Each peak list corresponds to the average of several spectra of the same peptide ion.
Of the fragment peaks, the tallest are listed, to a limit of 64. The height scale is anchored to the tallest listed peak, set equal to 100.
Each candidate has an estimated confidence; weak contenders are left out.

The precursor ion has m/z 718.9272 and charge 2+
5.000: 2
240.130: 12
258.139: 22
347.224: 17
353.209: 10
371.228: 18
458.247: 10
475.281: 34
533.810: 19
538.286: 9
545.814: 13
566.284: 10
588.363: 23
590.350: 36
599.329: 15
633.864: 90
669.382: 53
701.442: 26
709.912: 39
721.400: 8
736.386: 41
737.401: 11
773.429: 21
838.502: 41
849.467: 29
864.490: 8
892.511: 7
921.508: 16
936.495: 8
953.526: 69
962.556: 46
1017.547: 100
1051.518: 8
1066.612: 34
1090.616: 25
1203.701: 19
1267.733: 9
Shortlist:
  VASLLDHLIQLSK [near certain, 99%]
PTMs: none; Theoretical neutral mass: 1435.8399 Da; Explained intensity: 79%
Ions assigned: 347.224 = y3; 475.281 = y4; 588.363 = y5; 701.442 = y6; 838.502 = y7; 953.526 = y8; 1066.612 = y9; 533.810 = y9(2+); 590.350 = y10(2+); 633.864 = y11(2+); 669.382 = y12(2+); 258.139 = b3; 371.228 = b4; 599.329 = b6; 736.386 = b7; 849.467 = b8; 962.556 = b9; 1090.616 = b10; 545.814 = b10(2+); 1203.701 = b11; 458.247 = y4-NH3; 936.495 = y8-NH3; 240.130 = b3-H2O; 353.209 = b4-H2O; 709.912 = precursor-H2O(2+); 737.401 = b7+i

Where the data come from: Taxon: Zea mays. Fragment ions were generated by CID.